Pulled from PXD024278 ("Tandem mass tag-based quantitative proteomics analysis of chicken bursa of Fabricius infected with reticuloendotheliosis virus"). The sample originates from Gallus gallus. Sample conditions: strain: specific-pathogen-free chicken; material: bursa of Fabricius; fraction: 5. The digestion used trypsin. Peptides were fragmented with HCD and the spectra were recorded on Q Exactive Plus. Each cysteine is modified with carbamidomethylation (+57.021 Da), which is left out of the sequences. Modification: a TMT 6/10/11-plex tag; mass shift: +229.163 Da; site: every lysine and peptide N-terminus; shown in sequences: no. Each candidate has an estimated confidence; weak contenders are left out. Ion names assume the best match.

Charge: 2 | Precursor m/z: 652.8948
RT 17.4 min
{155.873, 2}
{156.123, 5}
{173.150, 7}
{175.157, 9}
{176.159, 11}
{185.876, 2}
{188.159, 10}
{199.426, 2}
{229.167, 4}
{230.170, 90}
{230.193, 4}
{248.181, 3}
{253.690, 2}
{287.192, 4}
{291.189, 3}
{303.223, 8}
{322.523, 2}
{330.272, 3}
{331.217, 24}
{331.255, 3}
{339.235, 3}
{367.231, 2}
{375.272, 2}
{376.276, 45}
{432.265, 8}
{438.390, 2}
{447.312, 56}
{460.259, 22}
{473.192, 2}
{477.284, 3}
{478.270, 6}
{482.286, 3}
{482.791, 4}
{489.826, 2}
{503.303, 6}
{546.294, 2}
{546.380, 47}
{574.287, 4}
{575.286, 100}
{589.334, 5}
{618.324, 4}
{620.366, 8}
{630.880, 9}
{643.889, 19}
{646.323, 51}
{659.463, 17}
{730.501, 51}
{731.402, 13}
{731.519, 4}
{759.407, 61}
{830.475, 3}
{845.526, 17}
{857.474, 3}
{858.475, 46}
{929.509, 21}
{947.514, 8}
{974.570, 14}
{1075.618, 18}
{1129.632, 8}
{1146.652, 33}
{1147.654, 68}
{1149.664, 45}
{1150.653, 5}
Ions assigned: [(376.276, "y1"), (447.312, "y2"), (546.380, "y3"), (659.463, "y4"), (730.501, "y5"), (845.526, "y6"), (974.570, "y7"), (331.217, "b1"), (460.259, "b2"), (575.286, "b3"), (646.323, "b4"), (759.407, "b5"), (858.475, "b6"), (929.509, "b7"), (303.223, "a1"), (432.265, "a2"), (618.324, "a4"), (830.475, "a6"), (643.889, "precursor-H2O++"), (230.170, "intact tag")]
Interpretation: TEDAIVAK, probability 99%
Modifications: only the fixed ones
Chemical formula: C52[13C]8H103N11[15N]2O18
Theoretical neutral mass: 1303.7753 Da
Backbone bonds with an ion: 7 of 7
Precursor neutral mass: 1303.775 Da
Order not shown by the fragments: none